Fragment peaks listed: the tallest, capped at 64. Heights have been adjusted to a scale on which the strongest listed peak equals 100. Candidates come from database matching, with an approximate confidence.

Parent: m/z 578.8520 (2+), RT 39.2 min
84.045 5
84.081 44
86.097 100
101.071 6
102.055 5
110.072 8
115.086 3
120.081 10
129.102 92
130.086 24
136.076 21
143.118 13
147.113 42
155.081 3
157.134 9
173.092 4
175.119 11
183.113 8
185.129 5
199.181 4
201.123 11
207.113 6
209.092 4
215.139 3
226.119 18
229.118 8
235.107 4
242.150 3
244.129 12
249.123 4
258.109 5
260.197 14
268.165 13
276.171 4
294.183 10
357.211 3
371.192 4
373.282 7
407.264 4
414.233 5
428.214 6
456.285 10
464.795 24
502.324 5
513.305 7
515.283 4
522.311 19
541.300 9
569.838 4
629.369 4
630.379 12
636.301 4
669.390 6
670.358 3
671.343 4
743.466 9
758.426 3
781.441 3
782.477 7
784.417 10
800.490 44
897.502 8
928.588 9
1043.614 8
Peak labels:
147.113 → y(1)
260.197 → y(2)
373.282 → y(3)
502.324 → y(4)
630.379 → y(5)
743.466 → y(6)
800.490 → y(7)
928.588 → y(8)
464.795 → y(8)++
1043.614 → y(9)
522.311 → y(9)++
229.118 → b(2)
357.211 → b(3)
414.233 → b(4)
784.417 → b(7)
897.502 → b(8)
129.102 → y(1)-H2O
130.086 → y(1)-NH3
782.477 → y(7)-H2O
456.285 → y(8)-NH3++
513.305 → y(9)-H2O++
201.123 → a(2)
569.838 → prec-H2O++
242.150 → internal LQ
244.129 → internal DK
258.109 → internal QE
371.192 → internal LQE
428.214 → internal GLQE
84.045 → Imm-E-H2O
84.081 → Imm-K-NH3
86.097 → Imm-L/I
101.071 → Imm-Q
102.055 → Imm-E
Possible peptides:
#1 IDKGLQELIK, probability 99%
Modifications: none
Formula: C52H93N13O16
Theoretical neutral mass: 1155.6863 Da
Mass error: +2.7 ppm
Explained intensity: 73%
Bond coverage: 9 of 9
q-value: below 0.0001
Protein: Threonine synthase (thrC, A0ABY6I7D7)
Order not shown by the fragments: none

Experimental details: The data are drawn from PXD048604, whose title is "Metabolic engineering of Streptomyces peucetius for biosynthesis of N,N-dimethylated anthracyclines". Organism: Streptomyces peucetius subsp. caesius. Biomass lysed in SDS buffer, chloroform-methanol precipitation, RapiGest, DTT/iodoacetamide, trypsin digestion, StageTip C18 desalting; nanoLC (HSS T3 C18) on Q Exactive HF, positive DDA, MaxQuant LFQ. Protein cleavage by trypsin. Data were collected with HCD fragmentation on Q Exactive HF.